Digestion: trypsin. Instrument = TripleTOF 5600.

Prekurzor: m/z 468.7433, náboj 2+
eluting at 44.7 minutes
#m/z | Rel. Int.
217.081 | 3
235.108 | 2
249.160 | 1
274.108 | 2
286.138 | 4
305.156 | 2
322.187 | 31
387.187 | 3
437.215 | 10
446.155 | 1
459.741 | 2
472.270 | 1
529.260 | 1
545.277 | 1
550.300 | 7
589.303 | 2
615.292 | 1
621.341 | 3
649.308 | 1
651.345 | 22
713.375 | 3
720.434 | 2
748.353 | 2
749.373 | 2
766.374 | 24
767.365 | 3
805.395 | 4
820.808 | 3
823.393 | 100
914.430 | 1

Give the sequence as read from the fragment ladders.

The neutral mass of the precursor (m/z 468.7433, 2+) is 935.472 Da.

Take water plus a proton (19.018) as the start and read the y series from the C-terminus:
y2 322.187: +303.169 = a mass that would fit F + R
y3 437.215: +115.028 = D
y4 550.300: +113.085 = L/I
y5 651.345: +101.045 = T
y6 766.374: +115.029 = D
y7 823.393: +57.019 = G
Difference between MH+ and the last y ion: 113.09 = L/I

b ladder as read from the N-terminus, with a proton (1.007) as the base:
b(n) 286.138: +285.131 = a mass that would fit E + R, or V + W
b(n) 387.187: +101.049 = T
b(n) 615.292: +228.105 = a mass that would fit D + L/I, or E + V, or M + P, or N + N
Delta mass, final b ion to full peptide (MH+ minus water): 303.18 = a mass that would fit F + R

What the steps support is LGDTLD(303.169 Da); they leave the rest open. Leu and Ile weigh the same, so both are written L.

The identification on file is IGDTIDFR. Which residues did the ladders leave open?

FR accounts for the 303.169 gap (calc. 303.170).
The peptide's calculated mass is 935.471 Da.

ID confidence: confident
Labelled peaks:
| m/z | ion |
|---|---|
| 322.19 | y(2) |
| 437.22 | y(3) |
| 550.30 | y(4) |
| 651.35 | y(5) |
| 766.37 | y(6) |
| 823.39 | y(7) |
| 286.14 | b(3) |
| 387.19 | b(4) |
| 615.29 | b(6) |
| 305.16 | y(2)-NH3 |
| 748.35 | y(6)-H2O |
| 805.40 | y(7)-H2O |
| 459.74 | precursor-H2O^2 |
| 217.08 | internal DT |